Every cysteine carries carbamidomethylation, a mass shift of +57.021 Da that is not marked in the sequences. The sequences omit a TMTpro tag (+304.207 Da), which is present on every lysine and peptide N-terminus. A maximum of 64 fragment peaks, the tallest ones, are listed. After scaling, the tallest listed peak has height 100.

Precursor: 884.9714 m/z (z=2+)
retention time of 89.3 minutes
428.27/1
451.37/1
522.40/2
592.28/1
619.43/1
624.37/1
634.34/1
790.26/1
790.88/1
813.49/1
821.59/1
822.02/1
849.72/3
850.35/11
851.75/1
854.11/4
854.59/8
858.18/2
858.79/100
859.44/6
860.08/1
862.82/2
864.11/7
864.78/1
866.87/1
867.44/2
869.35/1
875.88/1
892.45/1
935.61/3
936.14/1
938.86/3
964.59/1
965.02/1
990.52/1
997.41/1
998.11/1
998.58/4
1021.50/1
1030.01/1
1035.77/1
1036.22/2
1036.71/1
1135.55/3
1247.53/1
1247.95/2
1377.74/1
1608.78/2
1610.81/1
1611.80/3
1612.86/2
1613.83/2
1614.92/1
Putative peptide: SLENELGAELFSR
Certainty: 90%
PTMs: only the fixed ones
Theoretical neutral mass: 1767.9328 Da
Precursor error: -2.6 ppm
Intensity explained: 6%
Backbone bonds with an ion: 1 of 12
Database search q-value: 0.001
Source protein: Putative lysR-family transcriptional regulator (KY5_7429c, A0A291QLN9)
Location: 56-68
Precursor neutral mass: 1767.928 Da
Stretches of unproven order: S1-E3, N4-R13
Ions assigned: 859.44 is b5-H2O | 849.72 is a5 | 1135.55 is y10

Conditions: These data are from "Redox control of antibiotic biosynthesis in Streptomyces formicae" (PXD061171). Sampled organism(s): Streptomyces formicae. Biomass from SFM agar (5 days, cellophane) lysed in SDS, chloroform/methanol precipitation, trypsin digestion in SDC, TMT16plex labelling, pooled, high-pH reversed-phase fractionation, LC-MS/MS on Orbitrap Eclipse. The sample: material: whole-cell biomass; medium: SFM agar; time: 5 days growth. Proteolytic enzyme: trypsin. MS instrument: Orbitrap Eclipse | fragmentation: CID. Low-resolution MS/MS; allow 0.5 m/z on fragment masses.